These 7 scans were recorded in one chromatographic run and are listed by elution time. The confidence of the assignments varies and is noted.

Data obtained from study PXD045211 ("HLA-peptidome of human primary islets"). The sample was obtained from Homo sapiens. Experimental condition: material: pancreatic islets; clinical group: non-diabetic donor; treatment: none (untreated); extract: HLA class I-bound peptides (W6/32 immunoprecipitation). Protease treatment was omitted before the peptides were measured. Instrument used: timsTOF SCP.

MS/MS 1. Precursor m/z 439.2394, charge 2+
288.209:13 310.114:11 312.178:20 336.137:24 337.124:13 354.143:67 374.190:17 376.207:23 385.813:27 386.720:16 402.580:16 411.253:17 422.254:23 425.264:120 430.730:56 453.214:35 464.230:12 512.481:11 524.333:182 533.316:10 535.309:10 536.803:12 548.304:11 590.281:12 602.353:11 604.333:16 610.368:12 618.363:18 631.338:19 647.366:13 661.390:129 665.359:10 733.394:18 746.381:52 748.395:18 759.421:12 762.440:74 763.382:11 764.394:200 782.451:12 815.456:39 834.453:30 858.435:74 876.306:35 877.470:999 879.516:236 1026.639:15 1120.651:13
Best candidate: no confident match

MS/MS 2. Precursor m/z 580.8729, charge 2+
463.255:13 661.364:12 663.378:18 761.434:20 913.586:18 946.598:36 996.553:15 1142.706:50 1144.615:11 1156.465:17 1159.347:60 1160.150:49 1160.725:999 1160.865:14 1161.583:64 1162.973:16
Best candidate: TIEKSKLITK
Estimated confidence: tentative, 60%
Could also be: n/a
Ion assignments:
  913.586 b8
  946.598 y8
  1160.725 parent

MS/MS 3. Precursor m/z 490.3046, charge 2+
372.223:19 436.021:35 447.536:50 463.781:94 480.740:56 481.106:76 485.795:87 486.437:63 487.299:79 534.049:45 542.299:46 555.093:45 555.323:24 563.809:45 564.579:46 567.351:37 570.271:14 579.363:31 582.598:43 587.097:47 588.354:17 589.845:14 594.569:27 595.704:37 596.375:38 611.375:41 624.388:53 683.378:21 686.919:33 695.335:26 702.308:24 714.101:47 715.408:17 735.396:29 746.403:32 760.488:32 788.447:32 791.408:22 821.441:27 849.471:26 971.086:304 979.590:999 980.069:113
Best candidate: no reliable match

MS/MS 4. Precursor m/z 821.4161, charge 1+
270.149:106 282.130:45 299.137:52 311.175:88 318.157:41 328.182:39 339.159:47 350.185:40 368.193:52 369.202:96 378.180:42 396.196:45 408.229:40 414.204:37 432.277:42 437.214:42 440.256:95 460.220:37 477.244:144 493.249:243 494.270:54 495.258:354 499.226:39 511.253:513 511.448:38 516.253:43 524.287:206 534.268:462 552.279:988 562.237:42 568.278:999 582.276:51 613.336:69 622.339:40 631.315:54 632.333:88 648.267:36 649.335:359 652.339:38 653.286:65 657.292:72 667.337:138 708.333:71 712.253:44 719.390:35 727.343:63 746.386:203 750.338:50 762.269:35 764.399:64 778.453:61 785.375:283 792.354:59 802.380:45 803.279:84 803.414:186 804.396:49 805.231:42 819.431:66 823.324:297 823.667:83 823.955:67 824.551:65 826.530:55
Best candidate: GPVGPSGPPG
Estimated confidence: firm, 98%
Could also be: n/a
Ion assignments:
  270.149 y3
  299.137 internal GPSG
  311.175 b4
  396.196 y5-H2O
  408.229 b5
  414.204 y5
  477.244 b6-H2O
  493.249 y6-H2O
  495.258 b6
  511.253 y6
  524.287 a7
  534.268 b7-H2O
  552.279 b7
  568.278 y7
  631.315 b8-H2O
  649.335 b8
  667.337 y8
  746.386 b9
  764.399 y9
  803.414 parent-H2O
  804.396 parent-NH3

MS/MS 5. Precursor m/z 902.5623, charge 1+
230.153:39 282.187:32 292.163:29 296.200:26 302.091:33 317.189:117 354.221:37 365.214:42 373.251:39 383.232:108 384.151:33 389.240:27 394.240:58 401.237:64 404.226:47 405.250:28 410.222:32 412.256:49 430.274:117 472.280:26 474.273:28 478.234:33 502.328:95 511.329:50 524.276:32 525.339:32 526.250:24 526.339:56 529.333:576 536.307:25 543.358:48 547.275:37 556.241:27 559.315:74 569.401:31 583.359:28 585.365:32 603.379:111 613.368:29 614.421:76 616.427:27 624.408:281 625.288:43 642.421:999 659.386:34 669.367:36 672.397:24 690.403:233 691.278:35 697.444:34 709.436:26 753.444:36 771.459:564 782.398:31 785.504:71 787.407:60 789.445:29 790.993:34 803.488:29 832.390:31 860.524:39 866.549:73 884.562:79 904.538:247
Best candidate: VLSTKIEI
Estimated confidence: firm, 98%
Could also be: n/a
Ion assignments:
  230.153 internal TK
  373.251 a4
  383.232 b4-H2O
  401.237 b4
  472.280 internal TKIE
  502.328 y4
  511.329 b5-H2O
  529.333 b5
  585.365 y5-H2O
  603.379 y5
  614.421 a6
  624.408 b6-H2O
  642.421 b6
  672.397 y6-H2O
  690.403 y6
  753.444 b7-H2O
  771.459 b7
  803.488 y7
  884.562 parent-H2O

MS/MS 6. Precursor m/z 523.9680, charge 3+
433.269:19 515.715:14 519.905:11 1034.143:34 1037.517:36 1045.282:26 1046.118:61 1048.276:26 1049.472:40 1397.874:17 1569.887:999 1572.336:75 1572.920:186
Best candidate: no confident match

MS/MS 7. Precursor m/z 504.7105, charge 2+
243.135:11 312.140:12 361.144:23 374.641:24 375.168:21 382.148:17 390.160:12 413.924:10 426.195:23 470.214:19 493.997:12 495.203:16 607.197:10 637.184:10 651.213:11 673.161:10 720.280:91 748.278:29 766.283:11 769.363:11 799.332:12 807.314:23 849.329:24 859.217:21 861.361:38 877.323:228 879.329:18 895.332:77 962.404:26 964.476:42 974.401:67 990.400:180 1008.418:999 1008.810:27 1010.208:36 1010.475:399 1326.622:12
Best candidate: no peptide assigned